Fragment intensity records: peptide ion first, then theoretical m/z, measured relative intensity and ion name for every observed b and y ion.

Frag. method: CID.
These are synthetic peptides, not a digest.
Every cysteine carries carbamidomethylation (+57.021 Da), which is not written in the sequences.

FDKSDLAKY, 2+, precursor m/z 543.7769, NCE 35
777.3777 ; intensité 100 (b7)
412.7292 ; intensité 49 (y7 2+)
696.3563 ; intensité 31 (y6)
593.2566 ; intensité 28 (b5)
453.2400 ; intensité 26 (b8 2+)
494.2973 ; intensité 26 (y4)
905.4727 ; intensité 25 (b8)
310.1761 ; intensité 20 (y2)
824.4512 ; intensité 18 (y7)
706.3406 ; intensité 17 (b6)
470.2427 ; intensité 15 (y8 2+)
182.0812 ; intensité 11 (y1)
381.2133 ; intensité 8 (y3)
263.1026 ; intensité 7 (b2)
609.3243 ; intensité 7 (y5)
478.2296 ; intensité 5 (b4)
391.1976 ; intensité 4 (b3)
939.4782 ; intensité 4 (y8)

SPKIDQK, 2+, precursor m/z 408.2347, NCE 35
541.2980 ; intensité 100 (b5)
275.1714 ; intensité 41 (y2)
316.1923 ; intensité 15 (y5 2+)
390.1983 ; intensité 10 (y3)
364.7187 ; intensité 7 (y6 2+)
503.2824 ; intensité 5 (y4)
631.3774 ; intensité 5 (y5)
669.3566 ; intensité 5 (b6)
426.2711 ; intensité 3 (b4)
147.1128 ; intensité 2 (y1)
185.0921 ; intensité 2 (b2)
313.1870 ; intensité 2 (b3)

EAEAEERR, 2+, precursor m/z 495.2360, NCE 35
331.2201 ; intensité 100 (y2)
430.7147 ; intensité 68 (y7 2+)
460.2627 ; intensité 22 (y3)
175.1190 ; intensité 16 (y1)
815.3530 ; intensité 16 (b7)
201.0870 ; intensité 11 (b2)
659.2519 ; intensité 10 (b6)
395.1961 ; intensité 9 (y6 2+)
530.2093 ; intensité 8 (b5)
660.3423 ; intensité 8 (y5)
330.1296 ; intensité 6 (b3)
401.1667 ; intensité 5 (b4)
589.3052 ; intensité 5 (y4)
408.1801 ; intensité 3 (b7 2+)
789.3849 ; intensité 3 (y6)
295.1562 ; intensité 1 (y4 2+)

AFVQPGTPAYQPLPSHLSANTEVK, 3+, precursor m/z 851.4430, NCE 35
1054.0446 ; intensité 100 (y20 2+)
926.4836 ; intensité 19 (y17 2+)
1118.0739 ; intensité 5 (y21 2+)
446.2398 ; intensité 4 (b4)
1005.5182 ; intensité 4 (y19 2+)
318.1812 ; intensité 3 (b3)
696.8777 ; intensité 3 (y13 2+)
701.3617 ; intensité 3 (b7)
977.0074 ; intensité 2 (y18 2+)
591.8093 ; intensité 1 (y11 2+)
1167.6080 ; intensité 1 (y22 2+)

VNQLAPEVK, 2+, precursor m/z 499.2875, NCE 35
472.2766 ; intensité 100 (y4)
543.3137 ; intensité 68 (y5)
656.3978 ; intensité 44 (y6)
784.4564 ; intensité 38 (y7)
526.2984 ; intensité 29 (b5)
392.7318 ; intensité 28 (y7 2+)
455.2613 ; intensité 26 (b4)
342.1772 ; intensité 20 (b3)
449.7533 ; intensité 20 (y8 2+)
851.4622 ; intensité 15 (b8)
214.1186 ; intensité 12 (b2)
246.1812 ; intensité 7 (y2)
752.3937 ; intensité 7 (b7)
375.2238 ; intensité 5 (y3)
898.4993 ; intensité 4 (y8)
147.1128 ; intensité 3 (y1)
623.3511 ; intensité 2 (b6)

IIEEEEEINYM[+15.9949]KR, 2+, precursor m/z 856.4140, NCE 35
727.3556 ; intensité 100 (y5)
743.3458 ; intensité 95 (b6)
1098.5248 ; intensité 60 (y8)
840.4396 ; intensité 59 (y6)
969.4822 ; intensité 59 (y7)
1227.5674 ; intensité 40 (y9)
872.3884 ; intensité 37 (b7)
1099.5154 ; intensité 37 (b9)
799.8719 ; intensité 35 (y12 2+)
678.8087 ; intensité 31 (y10 2+)
614.3032 ; intensité 30 (b5)
613.3126 ; intensité 29 (y4)
1485.6526 ; intensité 26 (y11)
549.7661 ; intensité 18 (y8 2+)
985.4724 ; intensité 17 (b8)
450.2493 ; intensité 16 (y3)
1356.6100 ; intensité 16 (y10)
485.2606 ; intensité 15 (b4)
1262.5787 ; intensité 14 (b10)
356.2180 ; intensité 10 (b3)
303.2139 ; intensité 6 (y2)
1409.6141 ; intensité 3 (b11)
1537.7091 ; intensité 2 (b12)
420.7234 ; intensité 1 (y6 2+)

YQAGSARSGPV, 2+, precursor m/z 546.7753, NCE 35
801.4213 ; intensité 100 (y9)
292.1292 ; intensité 40 (b2)
730.3842 ; intensité 29 (y8)
515.2936 ; intensité 21 (y5)
488.2358 ; intensité 16 (b10 2+)
507.2198 ; intensité 16 (b5)
363.1663 ; intensité 14 (b3)
439.7094 ; intensité 8 (b9 2+)
465.2436 ; intensité 7 (y10 2+)
586.3307 ; intensité 7 (y6)
878.4115 ; intensité 7 (b9)
673.3628 ; intensité 6 (y7)
734.3580 ; intensité 6 (b7)
215.1390 ; intensité 5 (y2)
359.1925 ; intensité 4 (y4)
420.1878 ; intensité 3 (b4)
821.3900 ; intensité 3 (b8)
258.1505 ; intensité 2 (y5 2+)
578.2569 ; intensité 2 (b6)
975.4643 ; intensité 2 (b10)
272.1605 ; intensité 1 (y3)
401.2143 ; intensité 1 (y9 2+)
411.1987 ; intensité 1 (b8 2+)

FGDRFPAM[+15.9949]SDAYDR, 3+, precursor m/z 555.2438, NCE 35
469.7131 ; intensité 100 (b8 2+)
726.3053 ; intensité 97 (y6)
758.8279 ; intensité 61 (y13 2+)
437.1740 ; intensité 60 (y7 2+)
524.2463 ; intensité 60 (y4)
396.1954 ; intensité 42 (b7 2+)
730.3171 ; intensité 41 (y12 2+)
791.3835 ; intensité 40 (b7)
453.2092 ; intensité 34 (y3)
639.2733 ; intensité 34 (y5)
521.2189 ; intensité 30 (y9 2+)
570.7426 ; intensité 30 (b10 2+)
623.2936 ; intensité 30 (b5)
873.3407 ; intensité 21 (y7)
513.2291 ; intensité 19 (b9 2+)
606.2611 ; intensité 18 (b11 2+)
745.3063 ; intensité 11 (b13 2+)
476.2252 ; intensité 9 (b4)
360.6768 ; intensité 8 (b6 2+)
672.8037 ; intensité 8 (y11 2+)
205.0972 ; intensité 7 (b2)
290.1459 ; intensité 6 (y2)
938.4189 ; intensité 6 (b8)
944.3778 ; intensité 6 (y8)
320.1241 ; intensité 5 (b3)
363.6563 ; intensité 5 (y6 2+)
594.7531 ; intensité 5 (y10 2+)
175.1190 ; intensité 4 (y1)
687.7928 ; intensité 3 (b12 2+)
312.1505 ; intensité 2 (b5 2+)
472.6925 ; intensité 2 (y8 2+)
720.3464 ; intensité 1 (b6)

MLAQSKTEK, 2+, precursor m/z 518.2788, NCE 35
791.4258 ; intensité 100 (y7)
396.2165 ; intensité 47 (y7 2+)
889.4448 ; intensité 30 (b8)
452.7585 ; intensité 26 (y8 2+)
592.3301 ; intensité 23 (y5)
444.2275 ; intensité 21 (b4)
720.3887 ; intensité 21 (y6)
377.2031 ; intensité 19 (y3)
760.4022 ; intensité 16 (b7)
276.1554 ; intensité 14 (y2)
505.2980 ; intensité 14 (y4)
245.1318 ; intensité 12 (b2)
316.1689 ; intensité 9 (b3)
904.5098 ; intensité 9 (y8)
330.1809 ; intensité 5 (b6 2+)
360.6980 ; intensité 5 (y6 2+)
659.3545 ; intensité 5 (b6)
253.1527 ; intensité 2 (y4 2+)
296.6687 ; intensité 2 (y5 2+)

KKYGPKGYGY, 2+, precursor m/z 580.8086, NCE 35
904.4199 ; intensité 100 (y8)
516.7611 ; intensité 74 (y9 2+)
490.2716 ; intensité 46 (b9 2+)
741.3566 ; intensité 42 (y7)
1032.5149 ; intensité 40 (y9)
702.4297 ; intensité 31 (b6)
461.7609 ; intensité 28 (b8 2+)
459.1874 ; intensité 17 (y4)
684.3351 ; intensité 17 (y6)
239.1026 ; intensité 15 (y2)
922.5145 ; intensité 15 (b8)
452.7136 ; intensité 13 (y8 2+)
257.1972 ; intensité 12 (b2)
420.2605 ; intensité 11 (b3)
574.3348 ; intensité 10 (b5)
477.2820 ; intensité 9 (b4)
759.4512 ; intensité 9 (b7)
402.1660 ; intensité 7 (y3)
182.0812 ; intensité 3 (y1)
587.2824 ; intensité 3 (y5)
979.5359 ; intensité 3 (b9)

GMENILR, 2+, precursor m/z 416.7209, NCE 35
644.3726 ; intensité 100 (y5)
288.2030 ; intensité 42 (y2)
515.3300 ; intensité 36 (y4)
189.0692 ; intensité 29 (b2)
175.1190 ; intensité 28 (y1)
388.2102 ; intensité 24 (y6 2+)
545.2388 ; intensité 17 (b5)
658.3229 ; intensité 14 (b6)
401.2871 ; intensité 12 (y3)
322.6899 ; intensité 11 (y5 2+)
318.1118 ; intensité 10 (b3)
432.1548 ; intensité 3 (b4)

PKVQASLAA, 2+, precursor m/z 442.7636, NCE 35
398.2398 ; intensité 100 (b8 2+)
724.4352 ; intensité 69 (b7)
524.3191 ; intensité 32 (b5)
161.0921 ; intensité 29 (y2)
611.3511 ; intensité 22 (b6)
453.2820 ; intensité 21 (b4)
795.4723 ; intensité 21 (b8)
432.2453 ; intensité 19 (y5)
226.1550 ; intensité 16 (b2)
361.2082 ; intensité 13 (y4)
362.7213 ; intensité 13 (b7 2+)
274.1761 ; intensité 12 (y3)
325.2234 ; intensité 12 (b3)
659.3723 ; intensité 9 (y7)
560.3038 ; intensité 8 (y6)
227.1446 ; intensité 4 (b4 2+)
787.4672 ; intensité 3 (y8)
394.2372 ; intensité 1 (y8 2+)

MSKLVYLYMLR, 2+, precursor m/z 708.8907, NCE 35
858.4542 ; intensité 100 (y6)
957.5226 ; intensité 90 (y7)
1070.6067 ; intensité 50 (y8)
599.8545 ; intensité 44 (y9 2+)
559.3272 ; intensité 38 (b5)
460.2588 ; intensité 35 (b4)
582.3068 ; intensité 30 (y4)
695.3909 ; intensité 28 (y5)
835.4746 ; intensité 16 (b7)
643.3705 ; intensité 13 (y10 2+)
347.1747 ; intensité 12 (b3)
419.2435 ; intensité 8 (y3)
722.3906 ; intensité 8 (b6)
998.5380 ; intensité 7 (b8)
1129.5785 ; intensité 4 (b9)
1242.6625 ; intensité 4 (b10)
288.2030 ; intensité 3 (y2)
348.1991 ; intensité 2 (y5 2+)
429.7307 ; intensité 2 (y6 2+)
621.8349 ; intensité 2 (b10 2+)
1198.7017 ; intensité 2 (y9)
1285.7336 ; intensité 2 (y10)
565.2928 ; intensité 1 (b9 2+)